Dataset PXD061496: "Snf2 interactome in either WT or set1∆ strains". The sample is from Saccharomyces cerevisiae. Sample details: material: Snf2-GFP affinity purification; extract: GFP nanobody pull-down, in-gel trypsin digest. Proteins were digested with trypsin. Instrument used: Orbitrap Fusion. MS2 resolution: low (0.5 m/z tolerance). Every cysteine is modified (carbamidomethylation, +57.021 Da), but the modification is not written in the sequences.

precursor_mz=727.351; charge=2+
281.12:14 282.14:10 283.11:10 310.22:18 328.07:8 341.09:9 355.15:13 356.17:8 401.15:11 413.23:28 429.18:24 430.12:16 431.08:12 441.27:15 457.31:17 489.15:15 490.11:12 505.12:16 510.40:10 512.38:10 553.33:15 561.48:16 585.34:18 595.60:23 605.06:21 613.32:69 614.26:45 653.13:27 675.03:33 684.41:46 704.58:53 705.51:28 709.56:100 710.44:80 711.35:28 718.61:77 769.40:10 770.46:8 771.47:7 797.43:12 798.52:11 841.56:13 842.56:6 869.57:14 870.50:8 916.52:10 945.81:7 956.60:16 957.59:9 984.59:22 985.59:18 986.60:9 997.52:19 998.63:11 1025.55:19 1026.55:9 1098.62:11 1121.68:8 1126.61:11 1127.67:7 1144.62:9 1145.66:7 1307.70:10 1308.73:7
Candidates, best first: no reliable match
Observed mass: 1452.687 Da